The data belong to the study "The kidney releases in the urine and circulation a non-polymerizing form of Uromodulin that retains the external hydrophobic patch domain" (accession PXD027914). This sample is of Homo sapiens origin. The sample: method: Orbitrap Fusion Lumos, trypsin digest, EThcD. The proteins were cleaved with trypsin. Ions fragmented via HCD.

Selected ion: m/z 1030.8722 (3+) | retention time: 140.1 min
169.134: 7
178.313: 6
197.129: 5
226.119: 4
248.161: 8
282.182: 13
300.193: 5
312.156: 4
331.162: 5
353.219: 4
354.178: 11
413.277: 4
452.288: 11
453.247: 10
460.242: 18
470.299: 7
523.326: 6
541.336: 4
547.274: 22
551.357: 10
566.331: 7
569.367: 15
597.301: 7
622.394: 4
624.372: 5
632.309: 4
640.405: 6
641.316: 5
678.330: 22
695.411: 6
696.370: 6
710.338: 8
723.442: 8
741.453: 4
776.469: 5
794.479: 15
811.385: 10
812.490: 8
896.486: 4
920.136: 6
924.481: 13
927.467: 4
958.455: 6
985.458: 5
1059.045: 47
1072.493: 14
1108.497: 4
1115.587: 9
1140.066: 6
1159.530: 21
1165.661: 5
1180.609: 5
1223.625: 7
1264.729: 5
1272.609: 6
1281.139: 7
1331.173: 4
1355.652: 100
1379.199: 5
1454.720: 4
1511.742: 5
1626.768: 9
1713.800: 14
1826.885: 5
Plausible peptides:
* VTVLGVATAPQQVLSN(+0.98)GVPVSNFTYSPDTK	99%
Formula: C138H220N34O46
Intensity explained: 70%
Bond coverage: 22 of 29
From protein: Lysosomal alpha-glucosidase (GAA, P10253)
Order not fixed by the main ion series: V1-V3, P10-Q12, P19-V20, P27-D28, T29-K30
Marked peaks: 169.134 (internal-VP-CO) | 197.129 (internal-VP) | 226.119 (internal-PQ) | 248.161 (y2) | 282.182 (b3-H2O) | 300.193 (b3) | 353.219 (internal-GVPV) | 354.178 (internal-PQQ) | 413.277 (b4) | 452.288 (b5-H2O) | 453.247 (internal-PQQV) | 460.242 (y4) | 470.299 (b5) | 547.274 (y5) | 551.357 (b6-H2O) | 566.331 (internal-PQQVL) | 569.367 (b6) | 622.394 (b7-H2O) | 640.405 (b7) | 678.330 (y12 2+) | 710.338 (y6) | 723.442 (b8-H2O) | 741.453 (b8) | 794.479 (b9-H2O) | 811.385 (y7) | 812.490 (b9) | 958.455 (y8) | 1072.493 (y9) | 1140.066 (y21 2+) | 1159.530 (y10) | 1165.661 (b12) | 1264.729 (b13) | 1355.652 (y12) | 1454.720 (y13) | 1511.742 (y14) | 1626.768 (y15) | 1713.800 (y16) | 1826.885 (y17)